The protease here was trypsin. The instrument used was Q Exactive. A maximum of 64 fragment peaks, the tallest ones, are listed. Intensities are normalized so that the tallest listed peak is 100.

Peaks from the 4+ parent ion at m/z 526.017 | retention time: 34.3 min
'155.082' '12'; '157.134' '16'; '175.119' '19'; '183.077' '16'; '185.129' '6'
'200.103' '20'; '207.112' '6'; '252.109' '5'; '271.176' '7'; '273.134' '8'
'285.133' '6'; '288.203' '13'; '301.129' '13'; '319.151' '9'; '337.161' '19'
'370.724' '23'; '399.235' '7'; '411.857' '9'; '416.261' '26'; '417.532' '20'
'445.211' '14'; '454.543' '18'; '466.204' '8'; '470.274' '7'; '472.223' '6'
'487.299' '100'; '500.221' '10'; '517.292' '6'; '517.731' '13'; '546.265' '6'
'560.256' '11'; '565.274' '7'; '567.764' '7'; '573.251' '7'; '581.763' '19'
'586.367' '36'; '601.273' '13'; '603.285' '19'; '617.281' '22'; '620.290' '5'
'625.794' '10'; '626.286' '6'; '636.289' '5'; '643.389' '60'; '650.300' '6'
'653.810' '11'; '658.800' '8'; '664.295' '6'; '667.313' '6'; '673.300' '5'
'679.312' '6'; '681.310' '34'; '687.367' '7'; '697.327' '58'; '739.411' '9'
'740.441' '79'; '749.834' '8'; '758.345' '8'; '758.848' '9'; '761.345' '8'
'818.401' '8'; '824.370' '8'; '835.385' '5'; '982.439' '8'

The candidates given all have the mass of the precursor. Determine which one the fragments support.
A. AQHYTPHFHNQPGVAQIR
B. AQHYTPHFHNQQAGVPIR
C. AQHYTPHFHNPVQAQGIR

A, that is, AQHYTPHFHNQPGVAQIR. Matched b and y ions by option: 19 for A, 16 for B and 11 for C.

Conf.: 0.99
Peak identities:
155.082: PG internal
175.119: y1
183.077: b2-NH3
200.103: b2
252.109: HN internal
271.176: y2-NH3
273.134: HY-CO internal
285.133: HF internal
288.203: y2
301.129: HY internal
319.151: b3-H2O
337.161: b3
370.724: y7^2
399.235: y3-NH3
411.857: b10^3
416.261: y3
454.543: b11^3
470.274: y4-NH3
487.299: y4
500.221: b4
560.256: b9^2
586.367: y5
601.273: b5
617.281: b10^2
643.389: y6
681.310: b11^2
740.441: y7
749.834: b13-NH3^2
758.345: b13^2
758.848: b13^2 isotope
761.345: PHFHNQ internal
835.385: b7